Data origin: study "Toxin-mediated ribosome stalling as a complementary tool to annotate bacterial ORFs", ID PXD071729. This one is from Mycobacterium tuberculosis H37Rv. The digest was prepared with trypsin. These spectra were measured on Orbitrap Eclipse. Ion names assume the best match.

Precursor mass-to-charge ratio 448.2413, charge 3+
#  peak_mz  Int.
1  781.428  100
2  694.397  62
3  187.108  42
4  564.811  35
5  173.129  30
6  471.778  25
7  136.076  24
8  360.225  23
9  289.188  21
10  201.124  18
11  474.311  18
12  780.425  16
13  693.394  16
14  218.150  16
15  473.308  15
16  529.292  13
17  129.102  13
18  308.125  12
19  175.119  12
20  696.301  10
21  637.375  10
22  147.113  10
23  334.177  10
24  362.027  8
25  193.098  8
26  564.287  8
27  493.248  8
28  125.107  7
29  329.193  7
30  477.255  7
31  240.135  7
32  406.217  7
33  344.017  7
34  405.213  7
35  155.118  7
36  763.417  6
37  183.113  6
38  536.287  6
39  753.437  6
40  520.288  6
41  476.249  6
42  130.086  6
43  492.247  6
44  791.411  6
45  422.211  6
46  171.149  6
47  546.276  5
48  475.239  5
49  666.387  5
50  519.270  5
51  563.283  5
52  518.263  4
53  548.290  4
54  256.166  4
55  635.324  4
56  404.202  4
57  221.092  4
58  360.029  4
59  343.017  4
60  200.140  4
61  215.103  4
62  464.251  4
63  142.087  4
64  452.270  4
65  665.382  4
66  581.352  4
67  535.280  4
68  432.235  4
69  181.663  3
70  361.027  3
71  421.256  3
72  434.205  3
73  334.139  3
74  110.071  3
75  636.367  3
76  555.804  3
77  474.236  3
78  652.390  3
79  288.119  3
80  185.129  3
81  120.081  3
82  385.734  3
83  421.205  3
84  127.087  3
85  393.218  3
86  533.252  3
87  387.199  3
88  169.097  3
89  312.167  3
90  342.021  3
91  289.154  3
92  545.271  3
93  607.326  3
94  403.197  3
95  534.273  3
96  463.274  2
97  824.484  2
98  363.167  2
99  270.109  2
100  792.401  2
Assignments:
  175.119 y1 +R
  329.193 y3 +PG
  385.734 y7++
  421.256 y8++ +A
  471.778 y9++ +T
  529.292 y10++ +D
  564.811 y11++ +A
  215.103 b2 +DV
  312.167 y3-NH3
  581.352 y5-NH3
  652.390 y6-NH3
  753.437 y7-NH3
  520.288 y10-H2O++
  555.804 y11-H2O++
  187.108 a2
Top hit: DVADTATALRPGR, 0.99
PTMs: none
Precursor mass error: +1.5 ppm
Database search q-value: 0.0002
Source protein: Triple specificity protein phosphatase PtpB (ptpB, I6WXK4)
Protein positions: 14-26
Observed mass: 1341.702 Da
Stretches of unproven order: D1-V2, T7-R10, P11-G12
Likely co-fragmented peptide: LSGYLAAAK/2 at m/z 447.26, with y1 147.113, b2 201.124, y2 218.150, y3 289.188, y4 360.225, b4 421.205, y5 473.308, y7 693.394, y8 780.425